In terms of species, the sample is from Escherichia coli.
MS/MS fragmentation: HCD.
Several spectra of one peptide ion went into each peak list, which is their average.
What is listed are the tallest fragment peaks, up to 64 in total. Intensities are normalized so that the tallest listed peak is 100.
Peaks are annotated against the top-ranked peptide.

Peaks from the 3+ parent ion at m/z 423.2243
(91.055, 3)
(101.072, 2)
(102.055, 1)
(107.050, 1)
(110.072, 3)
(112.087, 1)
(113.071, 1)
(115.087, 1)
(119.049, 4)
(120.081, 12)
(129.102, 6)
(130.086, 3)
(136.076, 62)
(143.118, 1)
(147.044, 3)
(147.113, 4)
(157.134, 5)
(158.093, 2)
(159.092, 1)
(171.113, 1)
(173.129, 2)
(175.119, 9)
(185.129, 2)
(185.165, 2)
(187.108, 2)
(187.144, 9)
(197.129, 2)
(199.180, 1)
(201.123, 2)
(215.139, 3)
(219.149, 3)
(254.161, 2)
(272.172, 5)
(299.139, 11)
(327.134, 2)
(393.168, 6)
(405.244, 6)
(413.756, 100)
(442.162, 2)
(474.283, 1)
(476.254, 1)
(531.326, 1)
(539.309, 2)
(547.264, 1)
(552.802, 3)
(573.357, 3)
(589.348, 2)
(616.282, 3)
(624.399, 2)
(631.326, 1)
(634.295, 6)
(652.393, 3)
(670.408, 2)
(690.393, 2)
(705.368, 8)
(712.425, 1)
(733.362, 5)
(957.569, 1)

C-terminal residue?
Residue: arginine (R).

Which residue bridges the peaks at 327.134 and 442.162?
The residue matching the gap of 115.028 is aspartate (D), residue mass 115.027.

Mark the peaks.
Imm-R-NH3 (112.087) | Imm-Y (136.076) | y1-NH3 (158.093) | Imm-W (159.092) | y1 (175.119) | internal PR (254.161) | a2 (299.139) | b2 (327.134) | y6-NH3^2 (405.244) | y6^2 (413.756) | b3 (442.162) | y3 (474.283) | internal PRVW (539.309) | y8^2 (552.802) | internal PRVWL (652.393) | y5-NH3 (712.425)

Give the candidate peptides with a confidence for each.
YYDPRVWLR (prob. 99%)

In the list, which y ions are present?
y1, y3, y6 and y8.

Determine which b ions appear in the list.
b2 and b3.

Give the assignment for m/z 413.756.
The peak at m/z 413.756 is assigned to y6^2, which represents the last 6 residues (PRVWLR), charge 2+.